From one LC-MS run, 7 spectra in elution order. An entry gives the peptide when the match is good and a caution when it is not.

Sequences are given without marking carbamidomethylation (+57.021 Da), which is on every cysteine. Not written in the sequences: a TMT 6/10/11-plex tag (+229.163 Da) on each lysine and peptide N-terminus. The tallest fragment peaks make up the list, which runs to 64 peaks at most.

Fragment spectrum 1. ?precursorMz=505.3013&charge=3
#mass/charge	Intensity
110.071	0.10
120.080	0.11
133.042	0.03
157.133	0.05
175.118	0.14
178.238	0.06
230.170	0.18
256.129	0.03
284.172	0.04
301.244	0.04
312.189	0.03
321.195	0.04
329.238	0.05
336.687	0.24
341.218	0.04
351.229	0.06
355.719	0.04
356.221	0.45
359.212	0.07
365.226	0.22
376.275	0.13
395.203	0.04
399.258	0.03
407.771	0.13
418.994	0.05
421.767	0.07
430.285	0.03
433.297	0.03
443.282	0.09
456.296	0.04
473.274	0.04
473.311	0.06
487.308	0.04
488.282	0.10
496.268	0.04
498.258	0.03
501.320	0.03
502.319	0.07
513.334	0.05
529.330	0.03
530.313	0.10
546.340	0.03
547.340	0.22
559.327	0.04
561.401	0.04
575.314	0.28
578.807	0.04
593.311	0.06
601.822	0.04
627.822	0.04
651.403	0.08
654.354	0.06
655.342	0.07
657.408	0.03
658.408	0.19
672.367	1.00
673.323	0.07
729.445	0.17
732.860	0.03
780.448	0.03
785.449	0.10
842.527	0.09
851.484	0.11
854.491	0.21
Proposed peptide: no reliable match

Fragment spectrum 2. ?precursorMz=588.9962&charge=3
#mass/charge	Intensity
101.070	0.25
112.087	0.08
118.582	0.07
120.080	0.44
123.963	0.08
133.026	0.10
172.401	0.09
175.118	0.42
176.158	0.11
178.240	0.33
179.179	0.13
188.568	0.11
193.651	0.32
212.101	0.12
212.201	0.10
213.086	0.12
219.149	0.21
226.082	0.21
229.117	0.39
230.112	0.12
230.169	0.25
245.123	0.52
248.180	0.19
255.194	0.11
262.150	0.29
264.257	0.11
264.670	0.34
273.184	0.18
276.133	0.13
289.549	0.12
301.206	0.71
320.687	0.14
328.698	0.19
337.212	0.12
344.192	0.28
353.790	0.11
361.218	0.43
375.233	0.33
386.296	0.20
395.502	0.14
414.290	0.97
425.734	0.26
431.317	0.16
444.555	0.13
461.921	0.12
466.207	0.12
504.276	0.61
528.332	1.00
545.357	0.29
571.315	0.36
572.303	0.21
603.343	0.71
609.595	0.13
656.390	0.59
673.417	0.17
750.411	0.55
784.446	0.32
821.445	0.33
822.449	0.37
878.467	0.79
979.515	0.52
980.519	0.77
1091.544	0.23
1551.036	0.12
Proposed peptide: unidentified
Some peaks fit a peptide that may have been co-isolated: AINQQTGAFVEISR [z=3] - 175.118 -> y1, 262.150 -> y2, 375.233 -> y3, 414.290 -> b2, 504.276 -> y4, 528.332 -> b3, 603.343 -> y5, 656.390 -> b4, 750.411 -> y6, 784.446 -> b5, 878.467 -> y8, 979.515 -> y9

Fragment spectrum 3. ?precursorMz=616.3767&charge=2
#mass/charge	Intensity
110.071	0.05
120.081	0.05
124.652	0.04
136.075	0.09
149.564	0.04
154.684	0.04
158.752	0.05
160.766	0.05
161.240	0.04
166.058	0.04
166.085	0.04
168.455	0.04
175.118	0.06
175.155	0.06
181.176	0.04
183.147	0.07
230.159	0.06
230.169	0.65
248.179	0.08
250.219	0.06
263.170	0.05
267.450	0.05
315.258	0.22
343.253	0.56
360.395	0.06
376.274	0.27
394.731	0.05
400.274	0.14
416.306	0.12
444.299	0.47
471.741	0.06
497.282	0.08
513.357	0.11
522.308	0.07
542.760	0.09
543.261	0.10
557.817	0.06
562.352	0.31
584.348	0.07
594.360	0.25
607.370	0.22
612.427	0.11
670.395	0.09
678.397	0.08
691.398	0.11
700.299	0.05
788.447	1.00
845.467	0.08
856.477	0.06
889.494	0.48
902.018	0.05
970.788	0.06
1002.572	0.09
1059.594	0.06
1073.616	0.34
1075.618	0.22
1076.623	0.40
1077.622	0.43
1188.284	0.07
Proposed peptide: no reliable match

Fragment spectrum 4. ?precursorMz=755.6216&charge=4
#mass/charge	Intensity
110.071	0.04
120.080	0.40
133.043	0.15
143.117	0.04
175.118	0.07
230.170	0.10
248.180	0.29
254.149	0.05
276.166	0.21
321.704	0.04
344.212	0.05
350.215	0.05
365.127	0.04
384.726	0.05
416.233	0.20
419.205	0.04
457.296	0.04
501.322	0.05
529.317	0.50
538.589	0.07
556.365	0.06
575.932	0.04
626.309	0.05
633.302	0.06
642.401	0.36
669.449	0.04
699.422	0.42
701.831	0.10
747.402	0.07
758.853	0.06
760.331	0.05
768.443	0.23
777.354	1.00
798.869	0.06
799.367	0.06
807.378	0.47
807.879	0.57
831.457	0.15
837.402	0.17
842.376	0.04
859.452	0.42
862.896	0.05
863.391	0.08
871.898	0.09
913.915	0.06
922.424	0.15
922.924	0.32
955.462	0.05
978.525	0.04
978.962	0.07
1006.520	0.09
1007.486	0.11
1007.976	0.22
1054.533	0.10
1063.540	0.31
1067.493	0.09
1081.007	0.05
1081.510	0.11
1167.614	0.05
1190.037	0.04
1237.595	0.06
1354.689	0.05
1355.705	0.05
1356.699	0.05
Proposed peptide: unknown

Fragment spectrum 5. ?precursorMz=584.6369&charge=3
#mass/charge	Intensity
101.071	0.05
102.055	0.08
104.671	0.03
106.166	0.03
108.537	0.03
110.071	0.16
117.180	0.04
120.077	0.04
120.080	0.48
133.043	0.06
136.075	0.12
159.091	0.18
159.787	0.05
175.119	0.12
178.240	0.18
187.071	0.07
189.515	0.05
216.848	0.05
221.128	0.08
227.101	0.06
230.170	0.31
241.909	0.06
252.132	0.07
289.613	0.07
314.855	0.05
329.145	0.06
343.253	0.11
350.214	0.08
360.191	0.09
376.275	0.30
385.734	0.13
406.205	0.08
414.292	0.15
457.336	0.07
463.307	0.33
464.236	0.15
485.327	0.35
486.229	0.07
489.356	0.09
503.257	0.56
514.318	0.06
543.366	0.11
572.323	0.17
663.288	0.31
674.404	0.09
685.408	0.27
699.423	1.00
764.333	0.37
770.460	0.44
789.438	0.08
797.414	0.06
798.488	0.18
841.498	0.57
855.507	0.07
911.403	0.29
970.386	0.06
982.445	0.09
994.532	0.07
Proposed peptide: unidentified

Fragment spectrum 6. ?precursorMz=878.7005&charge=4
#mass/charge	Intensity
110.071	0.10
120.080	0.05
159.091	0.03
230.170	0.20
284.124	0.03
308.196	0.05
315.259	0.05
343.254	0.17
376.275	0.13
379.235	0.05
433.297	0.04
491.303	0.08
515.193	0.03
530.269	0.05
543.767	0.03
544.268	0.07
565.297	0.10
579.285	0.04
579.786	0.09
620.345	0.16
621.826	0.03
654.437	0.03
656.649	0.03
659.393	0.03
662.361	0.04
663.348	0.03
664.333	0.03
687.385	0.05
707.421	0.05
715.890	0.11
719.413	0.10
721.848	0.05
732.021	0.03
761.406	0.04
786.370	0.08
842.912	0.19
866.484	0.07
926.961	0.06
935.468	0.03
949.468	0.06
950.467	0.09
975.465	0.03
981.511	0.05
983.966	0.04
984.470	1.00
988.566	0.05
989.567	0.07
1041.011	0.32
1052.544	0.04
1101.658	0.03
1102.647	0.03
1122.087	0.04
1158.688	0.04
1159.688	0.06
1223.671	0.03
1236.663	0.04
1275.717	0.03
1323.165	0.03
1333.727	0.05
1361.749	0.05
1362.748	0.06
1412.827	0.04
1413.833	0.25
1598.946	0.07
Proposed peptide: unidentified

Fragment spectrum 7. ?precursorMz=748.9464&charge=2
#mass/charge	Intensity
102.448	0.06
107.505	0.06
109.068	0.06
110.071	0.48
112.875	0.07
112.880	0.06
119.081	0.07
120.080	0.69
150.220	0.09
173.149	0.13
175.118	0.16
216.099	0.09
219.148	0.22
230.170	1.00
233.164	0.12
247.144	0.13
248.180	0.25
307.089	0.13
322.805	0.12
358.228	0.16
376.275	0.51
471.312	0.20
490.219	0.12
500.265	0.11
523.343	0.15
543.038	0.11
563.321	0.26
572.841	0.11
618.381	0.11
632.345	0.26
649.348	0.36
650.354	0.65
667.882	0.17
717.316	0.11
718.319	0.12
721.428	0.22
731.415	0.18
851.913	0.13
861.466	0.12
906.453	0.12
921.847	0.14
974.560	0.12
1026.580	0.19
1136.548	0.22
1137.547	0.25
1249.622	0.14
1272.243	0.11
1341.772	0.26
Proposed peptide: QLFENLFK - 90%
Formula: C66[13C]8H115N13[15N]2O17
Protein: AFG1 like ATPase (AFG1L, A0ABI7VWS7)
Peak assignments: 120.080 -> immonium F, 230.170 -> tag ion, 358.228 -> b1, 376.275 -> y1, 471.312 -> b2, 523.343 -> y2, 618.381 -> b3, 861.466 -> b5, 1026.580 -> y6

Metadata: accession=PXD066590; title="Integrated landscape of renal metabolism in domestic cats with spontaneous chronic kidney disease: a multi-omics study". Material from Felis catus was analysed. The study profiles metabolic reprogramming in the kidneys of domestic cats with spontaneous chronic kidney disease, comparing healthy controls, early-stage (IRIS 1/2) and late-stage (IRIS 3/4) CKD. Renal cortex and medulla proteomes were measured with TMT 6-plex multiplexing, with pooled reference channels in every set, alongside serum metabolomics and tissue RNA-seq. The sample: material: kidney medulla. Protein cleavage by trypsin. MS/MS acquired on Orbitrap Fusion Lumos.